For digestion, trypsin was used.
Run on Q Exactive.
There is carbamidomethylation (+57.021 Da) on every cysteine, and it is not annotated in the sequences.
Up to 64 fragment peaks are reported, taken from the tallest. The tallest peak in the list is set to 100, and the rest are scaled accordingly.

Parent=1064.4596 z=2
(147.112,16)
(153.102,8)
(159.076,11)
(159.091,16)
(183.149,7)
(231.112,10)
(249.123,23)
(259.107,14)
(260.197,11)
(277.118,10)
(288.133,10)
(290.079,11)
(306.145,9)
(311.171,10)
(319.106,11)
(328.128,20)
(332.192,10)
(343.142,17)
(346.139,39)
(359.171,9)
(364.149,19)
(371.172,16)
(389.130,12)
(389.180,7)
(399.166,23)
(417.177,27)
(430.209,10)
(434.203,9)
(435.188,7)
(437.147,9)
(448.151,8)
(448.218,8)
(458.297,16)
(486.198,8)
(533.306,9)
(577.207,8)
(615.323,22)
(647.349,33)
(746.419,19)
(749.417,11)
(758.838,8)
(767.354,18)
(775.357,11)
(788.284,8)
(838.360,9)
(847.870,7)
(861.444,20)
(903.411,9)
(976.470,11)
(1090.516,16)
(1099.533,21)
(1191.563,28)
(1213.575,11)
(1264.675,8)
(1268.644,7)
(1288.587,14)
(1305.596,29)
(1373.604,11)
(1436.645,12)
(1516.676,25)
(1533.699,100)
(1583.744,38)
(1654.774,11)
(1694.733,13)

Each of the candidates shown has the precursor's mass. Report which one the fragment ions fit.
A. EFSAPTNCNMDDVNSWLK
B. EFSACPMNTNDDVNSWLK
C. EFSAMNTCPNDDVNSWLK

Candidate B, EFSACPMNTNDDVNSWLK. Compare the matched b and y ions: 10 for A, 16 for B and 11 for C.

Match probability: 99%
Matched peaks:
y_1: 147.112
int SA: 159.076
W immonium: 159.091
a_2: 249.123
b_2-H2O: 259.107
y_2: 260.197
b_2: 277.118
int FSA-H2O: 288.133
int FSA: 306.145
int SAC: 319.106
int PMN: 343.142
b_3-H2O: 346.139
b_3: 364.149
int CPM: 389.130
b_4-H2O: 417.177
b_4: 435.188
y_4: 533.306
b_5-H2O: 577.207
y_5: 647.349
y_6: 746.419
y_13-NH3++: 758.838
y_13++: 767.354
y_14-H2O++: 838.360
y_7: 861.444
y_8: 976.470
y_9: 1090.516
y_10: 1191.563
y_11-NH3: 1288.587
y_11: 1305.596
y_12: 1436.645
y_13-NH3: 1516.676
y_13: 1533.699